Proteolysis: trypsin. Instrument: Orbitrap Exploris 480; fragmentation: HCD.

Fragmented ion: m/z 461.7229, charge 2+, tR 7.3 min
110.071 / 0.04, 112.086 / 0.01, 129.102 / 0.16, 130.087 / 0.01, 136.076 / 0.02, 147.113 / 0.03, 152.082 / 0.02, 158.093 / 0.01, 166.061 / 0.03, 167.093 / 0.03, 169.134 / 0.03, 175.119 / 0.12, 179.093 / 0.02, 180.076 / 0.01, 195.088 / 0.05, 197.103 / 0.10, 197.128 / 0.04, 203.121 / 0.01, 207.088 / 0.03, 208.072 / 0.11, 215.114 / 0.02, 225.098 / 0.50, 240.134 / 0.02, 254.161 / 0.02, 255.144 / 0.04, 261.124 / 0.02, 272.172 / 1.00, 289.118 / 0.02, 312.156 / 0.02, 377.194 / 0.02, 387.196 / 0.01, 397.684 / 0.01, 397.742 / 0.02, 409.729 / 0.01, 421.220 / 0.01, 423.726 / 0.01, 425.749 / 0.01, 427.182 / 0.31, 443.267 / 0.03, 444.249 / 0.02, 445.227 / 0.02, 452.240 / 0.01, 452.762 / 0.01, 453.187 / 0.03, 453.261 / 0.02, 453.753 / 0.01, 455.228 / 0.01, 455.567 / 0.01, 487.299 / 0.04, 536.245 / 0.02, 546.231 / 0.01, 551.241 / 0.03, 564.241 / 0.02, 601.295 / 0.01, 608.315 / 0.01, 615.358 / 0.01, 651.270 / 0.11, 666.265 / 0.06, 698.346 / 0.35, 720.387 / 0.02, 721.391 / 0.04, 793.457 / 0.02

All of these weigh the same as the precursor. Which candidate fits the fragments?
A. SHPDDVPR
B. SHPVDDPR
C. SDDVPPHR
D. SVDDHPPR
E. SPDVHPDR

SHPVDDPR, labeled B. Count of matched b and y ions: 6 for A, 9 for B, 2 for C, 3 for D and 3 for E.

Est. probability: 0.99
Explained peaks: y2 = 272.172 | b2 = 225.098 | y6 = 698.346 | int PVDD = 427.182 | y1 = 175.119 | b6 = 651.270 | a2 = 197.103 | immonium H = 110.071 | y2-NH3 = 255.144 | int PV = 197.128 | int PV-CO = 169.134 | b2-H2O = 207.088 | y2-H2O = 254.161 | int PVD = 312.156 | b5 = 536.245 | y5 = 601.295 | y1-NH3 = 158.093 | y3 = 387.196 | immonium R-NH3 = 112.086 | b4 = 421.220